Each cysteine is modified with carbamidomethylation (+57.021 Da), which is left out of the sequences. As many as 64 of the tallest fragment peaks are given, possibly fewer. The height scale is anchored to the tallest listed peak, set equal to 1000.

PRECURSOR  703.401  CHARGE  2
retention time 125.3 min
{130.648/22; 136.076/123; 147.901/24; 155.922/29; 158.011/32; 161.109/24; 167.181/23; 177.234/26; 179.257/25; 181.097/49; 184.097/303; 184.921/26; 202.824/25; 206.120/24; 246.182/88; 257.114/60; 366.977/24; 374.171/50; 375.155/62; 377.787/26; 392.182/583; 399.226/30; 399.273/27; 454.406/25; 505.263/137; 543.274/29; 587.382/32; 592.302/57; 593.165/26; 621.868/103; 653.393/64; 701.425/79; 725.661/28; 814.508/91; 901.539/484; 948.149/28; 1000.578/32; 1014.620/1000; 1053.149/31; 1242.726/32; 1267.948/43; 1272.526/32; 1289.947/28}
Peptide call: YK[+100.0160]LSINDLLVK, 0.99
PTMs: succinylation on K2
Elemental formula: C65H108N14O20
Monoisotopic mass: 1404.7864 Da
Matched intensity: 71%
Bonds covered: 7 of 10
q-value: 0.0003
Protein match: Dihydrolipoyllysine-residue acetyltransferase component of pyruvate dehydrogenase complex, mitochondrial (LAT1, P12695)
Position in protein: 303-313
Stretches of unproven order: D7-L9, V10-K11
What each peak is: 136.08: Imm-Y; 246.18: y2; 374.17: b2-18; 375.16: b2-17; 392.18: b2; 505.26: b3; 587.38: y5; 592.30: b4; 621.87: y10(2+); 701.43: y6; 814.51: y7; 901.54: y8; 1014.62: y9; 1242.73: y10

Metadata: Source species: Saccharomyces cerevisiae. The study maps lysine succinylation of proteins in purified mitochondria of Saccharomyces cerevisiae. Mitoplasts from wild type and an LSC1 deletion strain (succinyl-CoA ligase subunit) were analysed in biological triplicates, with anti-succinyllysine enrichment and a protein background aliquot. Experimental condition: material: mitochondria (mitoplasts); genotype: wild type; extract: anti-succinyllysine enrichment. enzyme=trypsin. Acquired on LTQ Orbitrap Elite with HCD.